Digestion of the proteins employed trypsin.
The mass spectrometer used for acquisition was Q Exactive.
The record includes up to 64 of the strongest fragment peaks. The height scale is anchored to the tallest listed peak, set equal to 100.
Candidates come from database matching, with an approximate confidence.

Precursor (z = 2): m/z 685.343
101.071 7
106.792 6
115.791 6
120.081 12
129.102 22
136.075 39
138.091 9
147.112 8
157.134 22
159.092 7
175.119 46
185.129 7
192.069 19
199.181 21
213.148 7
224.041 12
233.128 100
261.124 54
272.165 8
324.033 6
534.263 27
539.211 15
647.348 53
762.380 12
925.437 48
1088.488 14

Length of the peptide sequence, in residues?
11 residues long.

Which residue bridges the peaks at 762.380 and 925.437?
They sit 163.057 apart, and that matches tyrosine (Y) (residue mass 163.063).

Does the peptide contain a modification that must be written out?
No, none.

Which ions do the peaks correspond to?
120.081: immonium F; 136.075: immonium Y; 157.134: a2; 175.119: y1; 185.129: b2; 233.128: internal PY-28; 261.124: internal PY; 534.263: y4; 539.211: internal PYYD; 647.348: y5; 762.380: y6; 925.437: y7; 1088.488: y8

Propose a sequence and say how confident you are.
LAPYYDLPFDR
Estimated confidence: 99%

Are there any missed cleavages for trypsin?
Zero.

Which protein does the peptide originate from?
Probable glycine dehydrogenase (decarboxylating) subunit 2 (gcvPB, P54377), residues 367 to 377.

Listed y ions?
y1, y4, y5, y6, y7 and y8.